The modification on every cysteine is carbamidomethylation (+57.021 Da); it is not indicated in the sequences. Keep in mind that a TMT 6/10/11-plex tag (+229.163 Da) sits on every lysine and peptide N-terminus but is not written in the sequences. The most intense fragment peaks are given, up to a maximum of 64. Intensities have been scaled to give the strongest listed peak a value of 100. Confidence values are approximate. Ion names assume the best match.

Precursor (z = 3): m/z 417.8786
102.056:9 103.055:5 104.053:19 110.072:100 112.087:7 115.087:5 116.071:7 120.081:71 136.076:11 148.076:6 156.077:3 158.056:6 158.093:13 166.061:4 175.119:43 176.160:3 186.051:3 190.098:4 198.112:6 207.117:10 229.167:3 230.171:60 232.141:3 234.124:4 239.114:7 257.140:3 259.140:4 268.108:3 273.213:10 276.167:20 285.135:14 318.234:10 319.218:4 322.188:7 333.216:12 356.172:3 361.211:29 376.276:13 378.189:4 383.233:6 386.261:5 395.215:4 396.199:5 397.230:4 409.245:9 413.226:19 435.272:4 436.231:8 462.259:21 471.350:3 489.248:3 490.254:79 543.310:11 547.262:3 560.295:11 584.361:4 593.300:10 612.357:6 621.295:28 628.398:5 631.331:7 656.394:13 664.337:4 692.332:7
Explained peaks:
- 175.119: y1 +R
- 276.167: y2 +T
- 413.226: y3 +H
- 207.117: y3++
- 560.295: y4 +F
- 631.331: y5 +A
- 361.211: b1 +M
- 490.254: b2 +E
- 621.295: b3 +M
- 692.332: b4 +A
- 158.093: y1-NH3
- 259.140: y2-NH3
- 395.215: y3-H2O
- 396.199: y3-NH3
- 198.112: y3-H2O++
- 333.216: a1
- 462.259: a2
- 593.300: a3
- 664.337: a4
- 239.114: int. HT
- 257.140: int. FH-CO
- 285.135: int. FH
- 356.172: int. AFH
- 102.056: immonium E
- 104.053: immonium M
- 110.072: immonium H
- 112.087: immonium R-NH3
- 120.081: immonium F
- 230.171: intact tag
Best hit: MEMAFHTR, probability 99%
Monoisotopic mass: 1250.6103 Da | Precursor mass error: +2.9 ppm | Bond coverage: 7 of 7 | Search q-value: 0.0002 | Source protein: Neurolysin, mitochondrial (Nln, Q91YP2) | Species: Mus musculus | Order not shown by the fragments: none

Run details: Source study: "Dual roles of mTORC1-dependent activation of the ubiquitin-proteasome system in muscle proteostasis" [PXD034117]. Organism: Mus musculus. Recorded for this sample: material: skeletal muscle. Proteolysis: trypsin. Instrument: Q Exactive HF.